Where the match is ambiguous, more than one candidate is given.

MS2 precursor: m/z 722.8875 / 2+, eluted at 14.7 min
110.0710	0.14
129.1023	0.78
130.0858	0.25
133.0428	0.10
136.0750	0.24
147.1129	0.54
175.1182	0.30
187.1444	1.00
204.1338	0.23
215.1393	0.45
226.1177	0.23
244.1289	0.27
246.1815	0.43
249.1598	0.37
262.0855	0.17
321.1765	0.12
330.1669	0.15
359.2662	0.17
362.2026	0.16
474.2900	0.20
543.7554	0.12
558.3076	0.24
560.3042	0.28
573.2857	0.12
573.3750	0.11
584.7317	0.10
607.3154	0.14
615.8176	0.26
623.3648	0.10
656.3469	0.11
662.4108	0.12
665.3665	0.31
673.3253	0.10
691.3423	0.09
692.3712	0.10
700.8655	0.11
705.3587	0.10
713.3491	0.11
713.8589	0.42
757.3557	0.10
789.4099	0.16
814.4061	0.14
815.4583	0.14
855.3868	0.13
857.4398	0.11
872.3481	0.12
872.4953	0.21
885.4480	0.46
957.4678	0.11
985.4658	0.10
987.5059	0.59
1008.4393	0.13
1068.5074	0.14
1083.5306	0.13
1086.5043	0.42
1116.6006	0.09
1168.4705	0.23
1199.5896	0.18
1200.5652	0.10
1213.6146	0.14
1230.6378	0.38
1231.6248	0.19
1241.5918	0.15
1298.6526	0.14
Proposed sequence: TLDKDGNQVDIVK
Estimated confidence: near certain
Close rivals: n/a
Calculated monoisotopic mass: 1443.7569 Da | From protein: 2,3,4,5-tetrahydropyridine-2,6-dicarboxylate N-succinyltransferase (dapD, Q9KPN7) | Position in protein: 291-303 | Protein's organism: Vibrio cholerae | Precursor neutral mass: 1443.760 Da | Stretches of unproven order: T1-L2, N7-V9
Labelled peaks: 129.10 (y1-H2O) | 130.09 (y1-NH3) | 147.11 (y1) | 187.14 (a2) | 215.14 (b2) | 244.13 (internal DK) | 246.18 (y2) | 330.17 (b3) | 359.27 (y3) | 474.29 (y4) | 543.76 (b10++) | 558.31 (y10++) | 573.29 (b5) | 607.32 (y11-NH3++) | 615.82 (y11++) | 815.46 (y7) | 855.39 (b8-NH3) | 872.50 (y8) | 987.51 (y9) | 1068.51 (b10-H2O) | 1086.50 (b10) | 1199.59 (b11) | 1213.61 (y11-NH3) | 1230.64 (y11) | 1298.65 (b12)

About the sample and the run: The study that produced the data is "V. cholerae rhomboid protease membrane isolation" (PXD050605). Taxon: Vibrio cholerae O1 biovar El Tor str. N16961. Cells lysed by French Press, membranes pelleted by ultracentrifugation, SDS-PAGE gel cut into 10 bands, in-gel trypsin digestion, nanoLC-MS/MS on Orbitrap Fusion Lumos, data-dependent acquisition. The sample: strain: N16961; material: membrane fraction; fraction: gel band 10. Proteolysis was carried out with trypsin. The spectra were recorded on Orbitrap Fusion Lumos.